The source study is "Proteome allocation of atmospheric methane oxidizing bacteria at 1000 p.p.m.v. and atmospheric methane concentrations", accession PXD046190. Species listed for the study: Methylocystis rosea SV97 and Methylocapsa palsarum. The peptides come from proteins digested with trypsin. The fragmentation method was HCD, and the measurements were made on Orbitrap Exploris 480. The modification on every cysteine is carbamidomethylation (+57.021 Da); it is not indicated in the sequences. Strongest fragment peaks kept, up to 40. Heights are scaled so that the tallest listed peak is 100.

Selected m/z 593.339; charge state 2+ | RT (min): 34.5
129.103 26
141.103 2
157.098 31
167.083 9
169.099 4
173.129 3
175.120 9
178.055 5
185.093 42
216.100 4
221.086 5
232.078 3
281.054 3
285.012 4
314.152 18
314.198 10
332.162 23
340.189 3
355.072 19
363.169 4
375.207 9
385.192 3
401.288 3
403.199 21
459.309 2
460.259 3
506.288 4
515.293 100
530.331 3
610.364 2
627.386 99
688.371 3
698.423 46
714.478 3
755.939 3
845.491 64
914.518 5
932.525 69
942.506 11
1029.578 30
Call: GVPSFAPEILR
ID confidence: low
Runners-up: GVPSFAPELLR, low
Measured neutral mass: 1184.663 Da
Peak labels, taking the likeliest candidate: y9++ (515.293) | y5+ (627.386) | y8+ (932.525) | y7+ (845.491) | y6+ (698.423) | int. PS (185.093) | b2+ (157.098) | y9+ (1029.578) | a2+ (129.103) | int. PSF (332.162) | int. PSFA (403.199) | int. PSF-H2O (314.152) | y5++ (314.198) | y1+ (175.120) | int. PS-H2O (167.083) | y8-H2O+ (914.518) | int. AP (169.099) | y9-H2O++ (506.288) | int. PEI (340.189) | y4+ (530.331) | y3+ (401.288) | y5-NH3+ (610.364) | int. AP-CO (141.103)